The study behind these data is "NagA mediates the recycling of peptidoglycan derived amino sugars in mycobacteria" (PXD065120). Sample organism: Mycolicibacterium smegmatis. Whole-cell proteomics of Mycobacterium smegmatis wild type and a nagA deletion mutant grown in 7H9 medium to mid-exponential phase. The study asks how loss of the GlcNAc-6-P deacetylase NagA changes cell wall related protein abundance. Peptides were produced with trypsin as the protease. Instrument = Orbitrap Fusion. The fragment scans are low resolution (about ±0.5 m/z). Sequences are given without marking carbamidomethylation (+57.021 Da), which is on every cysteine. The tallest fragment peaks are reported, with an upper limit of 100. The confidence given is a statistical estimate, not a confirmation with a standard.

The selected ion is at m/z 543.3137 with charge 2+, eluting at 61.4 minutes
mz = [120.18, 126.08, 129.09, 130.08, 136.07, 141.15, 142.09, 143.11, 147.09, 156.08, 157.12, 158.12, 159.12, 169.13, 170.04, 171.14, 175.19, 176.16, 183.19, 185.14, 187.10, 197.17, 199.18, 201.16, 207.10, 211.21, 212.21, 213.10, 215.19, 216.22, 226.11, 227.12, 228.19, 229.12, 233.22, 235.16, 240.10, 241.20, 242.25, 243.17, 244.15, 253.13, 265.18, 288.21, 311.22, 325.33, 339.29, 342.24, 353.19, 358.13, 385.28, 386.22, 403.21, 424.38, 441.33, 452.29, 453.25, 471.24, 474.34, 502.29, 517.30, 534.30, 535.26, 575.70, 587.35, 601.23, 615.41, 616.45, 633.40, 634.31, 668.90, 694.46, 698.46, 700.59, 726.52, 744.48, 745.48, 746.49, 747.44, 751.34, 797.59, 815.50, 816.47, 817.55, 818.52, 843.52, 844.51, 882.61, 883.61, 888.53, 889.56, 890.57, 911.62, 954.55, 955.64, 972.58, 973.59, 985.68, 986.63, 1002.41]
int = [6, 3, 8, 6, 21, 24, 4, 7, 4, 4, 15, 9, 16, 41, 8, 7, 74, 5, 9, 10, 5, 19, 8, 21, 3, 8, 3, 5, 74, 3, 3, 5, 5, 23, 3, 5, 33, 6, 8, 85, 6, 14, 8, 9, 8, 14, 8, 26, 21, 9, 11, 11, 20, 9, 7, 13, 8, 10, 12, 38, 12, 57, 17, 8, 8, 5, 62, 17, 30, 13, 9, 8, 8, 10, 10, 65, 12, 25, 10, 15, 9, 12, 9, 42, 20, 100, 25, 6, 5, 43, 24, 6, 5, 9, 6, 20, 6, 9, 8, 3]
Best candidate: LEVELVVER
Estimated confidence: 99%
Modifications: none
Chemical formula: C48H84N12O16
Calculated monoisotopic mass: 1084.6128 Da
Intensity explained: 44%
Bonds covered: 7 of 8
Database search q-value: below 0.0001
Species: Mycolicibacterium smegmatis
Measured neutral mass: 1084.613 Da
Identified fragments: y1-H2O 157.12; y1 175.19; a2 215.19; b2 243.17; b3 342.24; y3-H2O 385.28; y3 403.21; b4 471.24; y4 502.29; p-H2O^2 534.30; y5 615.41; y5+i 616.45; y6 744.48; y6+i 745.48; y7 843.52; y7+i 844.51; b8 911.62; y8-H2O 954.55; y8 972.58; y8+i 973.59